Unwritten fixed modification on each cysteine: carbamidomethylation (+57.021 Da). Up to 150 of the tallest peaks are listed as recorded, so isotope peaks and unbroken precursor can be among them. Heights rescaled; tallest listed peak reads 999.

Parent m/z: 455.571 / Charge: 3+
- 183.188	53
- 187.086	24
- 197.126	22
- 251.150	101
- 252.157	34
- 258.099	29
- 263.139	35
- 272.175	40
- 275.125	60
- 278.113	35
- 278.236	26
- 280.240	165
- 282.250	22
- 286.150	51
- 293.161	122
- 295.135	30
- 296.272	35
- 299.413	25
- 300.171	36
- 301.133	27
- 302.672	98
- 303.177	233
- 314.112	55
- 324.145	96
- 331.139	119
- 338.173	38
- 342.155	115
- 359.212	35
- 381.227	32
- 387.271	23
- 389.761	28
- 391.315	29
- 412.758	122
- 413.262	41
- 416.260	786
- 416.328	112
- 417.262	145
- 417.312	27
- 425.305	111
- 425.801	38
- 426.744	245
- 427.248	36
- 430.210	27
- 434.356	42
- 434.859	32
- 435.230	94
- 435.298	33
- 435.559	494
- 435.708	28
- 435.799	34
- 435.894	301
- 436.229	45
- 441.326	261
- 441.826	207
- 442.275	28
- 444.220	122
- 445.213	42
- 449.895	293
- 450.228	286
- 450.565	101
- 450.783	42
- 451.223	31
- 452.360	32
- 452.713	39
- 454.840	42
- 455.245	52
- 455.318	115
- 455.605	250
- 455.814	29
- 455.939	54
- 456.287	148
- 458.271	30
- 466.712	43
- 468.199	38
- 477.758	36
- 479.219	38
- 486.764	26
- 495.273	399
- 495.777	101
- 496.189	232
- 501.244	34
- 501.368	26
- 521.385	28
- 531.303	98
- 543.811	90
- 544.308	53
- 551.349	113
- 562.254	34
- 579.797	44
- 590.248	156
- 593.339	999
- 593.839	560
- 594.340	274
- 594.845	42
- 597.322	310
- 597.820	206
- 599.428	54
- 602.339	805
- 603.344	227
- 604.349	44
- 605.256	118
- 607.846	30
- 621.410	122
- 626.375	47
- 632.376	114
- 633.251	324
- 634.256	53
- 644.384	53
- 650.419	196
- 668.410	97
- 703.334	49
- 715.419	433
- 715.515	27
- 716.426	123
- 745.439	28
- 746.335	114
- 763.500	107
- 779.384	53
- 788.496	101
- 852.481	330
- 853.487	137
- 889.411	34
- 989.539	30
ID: [Carbamyl]-QGFHHLWLQR - 99%
Modified residues: carbamylation on the N-terminus
Formula: C63H89N21O14
Theoretical neutral mass: 1363.6898 Da
Explained intensity: 45%
Cleavages seen: 7 of 9
Taxon: Homo sapiens
Measured neutral mass: 1363.691 Da
Residues the ladder does not order: G2-F3, Q9-R10
Fragment matches: y4 = 602.339, y3 = 416.260, y5 = 715.419, y7^2 = 495.273, y6 = 852.481, b5-NH3 = 633.251, y9^2 = 597.322, prec-NH3^3 = 449.895, prec-NH3^3 M+1 = 450.228, y6^2 = 426.744, y2 = 303.177, b4-NH3 = 496.189, y4 M+1 = 603.344, y9^2 M+1 = 597.820, y3 M+1 = 417.262, y6 M+1 = 853.487, y5 M+1 = 716.426, y4-NH3^2 = 293.161, internal-GFH = 342.155, b6-NH3 = 746.335, y7^2 M+1 = 495.777, internal-HL = 251.150, prec-NH3^3 M+2 = 450.565, internal-HH = 275.125, b5-NH3 M+1 = 634.256, y2-NH3 = 286.150, y4 M+2 = 604.349, b7-NH3^2 = 466.712, internal-LW-CO = 272.175, internal-LW = 300.171, y6^2 M+1 = 427.248, y7 = 989.539, y7-NH3^2 = 486.764

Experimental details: The sample was sourced from Homo sapiens. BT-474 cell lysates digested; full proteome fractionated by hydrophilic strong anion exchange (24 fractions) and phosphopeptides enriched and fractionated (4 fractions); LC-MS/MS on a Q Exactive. Sample details: strain: BT-474; material: cultured breast cancer cells; extract: full proteome, hydrophilic strong anion exchange fractionation; fraction: 3. Peptides were produced with trypsin as the protease. Fragmentation used: HCD.